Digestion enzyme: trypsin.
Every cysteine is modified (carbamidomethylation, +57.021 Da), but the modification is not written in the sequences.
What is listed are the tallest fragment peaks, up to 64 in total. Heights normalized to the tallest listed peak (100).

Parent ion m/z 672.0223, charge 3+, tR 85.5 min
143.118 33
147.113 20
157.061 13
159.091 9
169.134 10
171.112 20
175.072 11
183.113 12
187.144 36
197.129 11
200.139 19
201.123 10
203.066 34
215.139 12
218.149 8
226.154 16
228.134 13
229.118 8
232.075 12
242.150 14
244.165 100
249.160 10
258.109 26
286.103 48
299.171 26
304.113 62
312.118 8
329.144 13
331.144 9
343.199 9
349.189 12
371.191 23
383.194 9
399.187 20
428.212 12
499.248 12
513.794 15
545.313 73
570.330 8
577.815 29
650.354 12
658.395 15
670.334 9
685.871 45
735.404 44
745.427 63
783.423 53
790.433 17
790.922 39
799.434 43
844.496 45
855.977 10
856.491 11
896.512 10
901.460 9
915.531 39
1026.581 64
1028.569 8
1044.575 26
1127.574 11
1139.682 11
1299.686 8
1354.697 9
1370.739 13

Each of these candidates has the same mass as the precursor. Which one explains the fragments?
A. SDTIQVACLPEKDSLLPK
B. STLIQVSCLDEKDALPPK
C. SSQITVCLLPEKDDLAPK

Best fit: A
Number of matched b and y ions: 13 for A, 3 for B and 3 for C.

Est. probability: 0.99
Fragment matches: 147.113 [y1], 244.165 [y2], 1026.581 [y9], 513.794 [y9++], 1299.686 [y11], 650.354 [y11++], 1370.739 [y12], 685.871 [y12++], 735.404 [y13++], 799.434 [y14++], 855.977 [y15++], 203.066 [b2], 304.113 [b3], 226.154 [y2-H2O], 790.433 [y14-H2O++], 790.922 [y14-NH3++], 286.103 [b3-H2O], 399.187 [b4-H2O], 175.072 [a2], 143.118 [int(VA-CO)], 171.112 [int(VA)], 183.113 [int(SL-H2O)], 187.144 [int(TI-CO)], 197.129 [int(TI-H2O)], 200.139 [int(QV-CO)], 201.123 [int(SL)], 215.139 [int(TI)], 228.134 [int(QV)], 232.075 [int(AC)], 242.150 [int(IQ)], 299.171 [int(QVA)], 331.144 [int(VAC)], 343.199 [int(TIQ)]